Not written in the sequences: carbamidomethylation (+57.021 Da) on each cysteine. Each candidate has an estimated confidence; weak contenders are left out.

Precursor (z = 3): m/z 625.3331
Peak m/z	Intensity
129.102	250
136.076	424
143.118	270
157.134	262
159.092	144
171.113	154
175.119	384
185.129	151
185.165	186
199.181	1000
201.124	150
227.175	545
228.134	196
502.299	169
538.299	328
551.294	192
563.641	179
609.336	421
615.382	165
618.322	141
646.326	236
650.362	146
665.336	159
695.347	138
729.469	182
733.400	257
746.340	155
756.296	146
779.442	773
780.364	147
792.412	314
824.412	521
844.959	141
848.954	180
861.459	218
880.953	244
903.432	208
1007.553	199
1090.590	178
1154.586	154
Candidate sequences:
1. ILLNEHM[Oxidation]DIGLATVYR 0.99
Modified residues: oxidation on M7
Molecular formula: C83H136N22O25S
Backbone bonds with an ion: 9 of 15
Protein match: Ferric uptake regulation protein (fur, Q0K703)
Protein positions: 41-56
Species: Cupriavidus necator
Residues whose order the peaks leave open: L3-E5, D8-I9, G10-L11, T13-Y15
Explained peaks:
- 136.076: immonium Y
- 143.118: int(IG-CO)
- 157.134: int(LA-CO)
- 171.113: int(IG)
- 175.119: y1
- 185.129: int(LA)
- 199.181: a2
- 201.124: int(TV)
- 227.175: b2
- 228.134: int(LN)
- 538.299: y4
- 609.336: y5
- 646.326: y11^2
- 779.442: y7
- 792.412: y14-CH4SO^2
- 824.412: y14^2
- 848.954: y15-CH4SO^2
- 880.953: y15^2
- 1007.553: y9
- 1090.590: y10-CH4SO
- 1154.586: y10

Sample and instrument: This one is from Cupriavidus necator H16. Recorded for this sample: strain: H16 (DSM 428); genome: GCA_000009285.2; material: whole cells; setting: chemostat steady state; medium: minimal medium, ammonium limitation (fructose carbon source); dilution rate: 0.20 per hour. The proteins underwent trypsin digestion. The mass spectrometer used was Q Exactive HF, with HCD as the fragmentation method.